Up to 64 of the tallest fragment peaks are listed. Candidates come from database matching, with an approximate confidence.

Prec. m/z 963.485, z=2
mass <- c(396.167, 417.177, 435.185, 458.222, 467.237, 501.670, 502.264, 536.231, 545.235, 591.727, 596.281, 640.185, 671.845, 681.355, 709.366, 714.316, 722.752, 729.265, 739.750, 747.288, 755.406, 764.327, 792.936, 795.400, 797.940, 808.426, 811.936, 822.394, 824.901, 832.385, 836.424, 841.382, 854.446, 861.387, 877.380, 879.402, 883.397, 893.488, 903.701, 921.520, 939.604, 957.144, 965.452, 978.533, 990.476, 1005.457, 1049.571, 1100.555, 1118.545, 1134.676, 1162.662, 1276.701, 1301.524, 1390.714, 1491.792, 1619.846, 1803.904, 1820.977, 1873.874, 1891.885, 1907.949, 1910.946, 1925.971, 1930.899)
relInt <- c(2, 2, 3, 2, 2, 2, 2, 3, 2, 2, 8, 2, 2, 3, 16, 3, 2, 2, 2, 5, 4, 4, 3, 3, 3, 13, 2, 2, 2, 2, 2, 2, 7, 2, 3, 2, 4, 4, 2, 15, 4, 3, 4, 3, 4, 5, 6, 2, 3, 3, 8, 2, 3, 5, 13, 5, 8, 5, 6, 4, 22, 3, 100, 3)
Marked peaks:
  435.19 y4
  536.23 y5
  764.33 y7
  1005.46 y10
  1118.55 y11
  396.17 b3
  596.28 b5
  709.37 b6
  808.43 b7
  921.52 b8
  978.53 b9
  1049.57 b10
  1162.66 b11
  1276.70 b12
  1491.79 b14
  1619.85 b15
  417.18 y4-18
  747.29 y7-17
  1100.56 y11-18
  854.45 y16-17^2
  1803.90 b17-17
  1925.97 precursor
Top hit: SNH[Carbamidomethyl]VTIVLGAINNTQSNS 0.50; alternatively [Carbamidomethyl]-SNHVTIVLGAINNTQSNS 0.25; alternatively another sequence or form 0.25
The fragments leave the site open.
Measured neutral mass: 1924.955 Da

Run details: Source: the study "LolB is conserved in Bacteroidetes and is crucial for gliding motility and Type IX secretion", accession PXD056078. Species sampled: Flavobacterium johnsoniae. The peptides come from proteins digested with trypsin. Data acquired on timsTOF Pro.